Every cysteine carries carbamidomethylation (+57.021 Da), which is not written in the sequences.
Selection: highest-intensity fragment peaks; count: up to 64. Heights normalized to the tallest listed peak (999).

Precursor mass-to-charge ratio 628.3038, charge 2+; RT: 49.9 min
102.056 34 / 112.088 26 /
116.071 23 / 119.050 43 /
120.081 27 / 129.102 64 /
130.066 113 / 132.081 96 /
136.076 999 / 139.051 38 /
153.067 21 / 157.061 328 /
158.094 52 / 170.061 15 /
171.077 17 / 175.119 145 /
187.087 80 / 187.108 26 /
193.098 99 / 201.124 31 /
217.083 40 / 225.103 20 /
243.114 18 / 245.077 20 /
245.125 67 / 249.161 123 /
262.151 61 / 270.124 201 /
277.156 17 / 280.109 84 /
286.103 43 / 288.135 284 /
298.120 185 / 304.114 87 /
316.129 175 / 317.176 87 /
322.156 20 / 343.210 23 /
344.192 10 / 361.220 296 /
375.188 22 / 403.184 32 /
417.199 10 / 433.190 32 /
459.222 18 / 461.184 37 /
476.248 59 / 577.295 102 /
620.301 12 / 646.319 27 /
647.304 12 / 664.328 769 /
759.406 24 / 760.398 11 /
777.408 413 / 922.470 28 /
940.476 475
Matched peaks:
  175.119 y(1)
  262.151 y(2)
  361.220 y(3)
  476.248 y(4)
  577.295 y(5)
  664.328 y(6)
  777.408 y(7)
  940.476 y(8)
  316.129 b(2)
  158.094 y(1)-NH3
  245.125 y(2)-NH3
  343.210 y(3)-H2O
  344.192 y(3)-NH3
  459.222 y(4)-NH3
  646.319 y(6)-H2O
  647.304 y(6)-NH3
  759.406 y(7)-H2O
  922.470 y(8)-H2O
  298.120 b(2)-H2O
  461.184 b(3)-H2O
  102.056 a(1)
  288.135 a(2)
  187.108 internal-VS
  201.124 internal-IS
  217.083 internal-TD
  249.161 internal-YI-CO
  277.156 internal-YI
  286.103 internal-STD-H2O
  304.114 internal-STD
  403.184 internal-STDV
  417.199 internal-ISTD
  112.088 imm(R-NH3)
  136.076 imm(Y)
Best match: EWYISTDVSR [99%]
Modifications: none; Molecular formula: C56H82N14O19; Theoretical neutral mass: 1254.5881 Da; Mass error: +4.0 ppm; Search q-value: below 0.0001; Source protein: ribose-phosphate diphosphokinase (HMPREF9195_00890, A0AA87NSQ1); Stretches of unproven order: E1-W2

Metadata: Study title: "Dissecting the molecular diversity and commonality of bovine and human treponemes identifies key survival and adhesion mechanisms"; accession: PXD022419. The sample: material: cell pellet. The peptides come from proteins digested with trypsin. The mass spectrometer used for acquisition was Q Exactive.